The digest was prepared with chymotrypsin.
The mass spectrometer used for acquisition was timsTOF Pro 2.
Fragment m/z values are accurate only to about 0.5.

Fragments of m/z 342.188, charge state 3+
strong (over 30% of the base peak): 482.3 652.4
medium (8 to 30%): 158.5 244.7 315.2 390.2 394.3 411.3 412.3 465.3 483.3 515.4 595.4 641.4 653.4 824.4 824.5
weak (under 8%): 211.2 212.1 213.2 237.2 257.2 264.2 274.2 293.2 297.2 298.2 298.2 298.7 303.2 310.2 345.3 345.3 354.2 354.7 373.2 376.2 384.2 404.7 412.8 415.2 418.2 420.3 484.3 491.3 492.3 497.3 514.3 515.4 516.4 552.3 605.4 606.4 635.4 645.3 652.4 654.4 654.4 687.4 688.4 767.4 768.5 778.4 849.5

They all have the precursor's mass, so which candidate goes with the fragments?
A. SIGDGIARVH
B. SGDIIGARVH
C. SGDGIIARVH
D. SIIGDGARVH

SIGDGIARVH, candidate A. The counts of b and y ions that match are 10 for A, 4 for B, 5 for C and 5 for D.

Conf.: 0.99
Fragment matches: {"237.2": "y2-H2O+", "373.2": "b4+", "384.2": "y7++", "394.3": "y3-NH3+", "411.3": "y3+", "412.8": "y8++", "465.3": "y4-NH3+", "482.3": "y4+", "483.3": "y4+ isotope", "595.4": "y5+", "652.4": "y6+", "767.4": "y7+", "824.4": "y8+"}